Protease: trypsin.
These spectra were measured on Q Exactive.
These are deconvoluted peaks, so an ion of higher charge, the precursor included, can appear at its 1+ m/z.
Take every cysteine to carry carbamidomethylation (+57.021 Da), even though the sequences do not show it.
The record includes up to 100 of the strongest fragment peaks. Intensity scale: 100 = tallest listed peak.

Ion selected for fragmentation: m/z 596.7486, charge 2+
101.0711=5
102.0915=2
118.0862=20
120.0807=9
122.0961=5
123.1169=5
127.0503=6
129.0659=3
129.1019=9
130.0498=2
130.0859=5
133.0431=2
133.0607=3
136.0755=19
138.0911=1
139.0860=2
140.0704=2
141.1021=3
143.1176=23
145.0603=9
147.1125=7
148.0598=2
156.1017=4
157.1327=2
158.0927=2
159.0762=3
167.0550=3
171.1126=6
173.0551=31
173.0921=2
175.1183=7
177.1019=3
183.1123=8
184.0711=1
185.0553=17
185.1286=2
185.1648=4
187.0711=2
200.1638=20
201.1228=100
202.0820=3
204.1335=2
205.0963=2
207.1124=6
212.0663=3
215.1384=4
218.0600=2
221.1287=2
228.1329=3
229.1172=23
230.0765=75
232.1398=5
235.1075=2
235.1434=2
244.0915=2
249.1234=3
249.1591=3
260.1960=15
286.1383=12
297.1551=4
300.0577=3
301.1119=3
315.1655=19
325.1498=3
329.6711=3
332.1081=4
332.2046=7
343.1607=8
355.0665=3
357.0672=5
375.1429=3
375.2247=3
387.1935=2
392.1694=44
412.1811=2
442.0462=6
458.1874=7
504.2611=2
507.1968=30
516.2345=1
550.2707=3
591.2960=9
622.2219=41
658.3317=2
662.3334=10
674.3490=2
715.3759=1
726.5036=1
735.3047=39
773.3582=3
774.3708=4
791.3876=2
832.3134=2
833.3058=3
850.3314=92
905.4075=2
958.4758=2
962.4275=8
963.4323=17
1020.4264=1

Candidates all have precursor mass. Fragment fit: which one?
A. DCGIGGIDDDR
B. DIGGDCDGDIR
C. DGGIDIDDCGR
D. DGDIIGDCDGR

DGGIDIDDCGR, candidate C.

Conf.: 99%
What each peak is: 133.0431 is Imm-C(cam), 143.1176 is GI-CO internal, 145.0603 is a2, 158.0927 is y1-NH3, 171.1126 is GI internal, 173.0551 is b2, 175.1183 is y1, 201.1228 is ID-CO internal, 202.0820 is a3, 212.0663 is b3-H2O, 218.0600 is CG internal, 228.1329 is GGI internal, 229.1172 is ID internal, 230.0765 is b3, 232.1398 is y2, 286.1383 is GID internal, 315.1655 is a4, 325.1498 is b4-H2O, 343.1607 is b4, 375.1429 is y3-NH3, 392.1694 is y3, 458.1874 is b5, 507.1968 is y4, 622.2219 is y5, 735.3047 is y6, 833.3058 is y7-NH3, 850.3314 is y7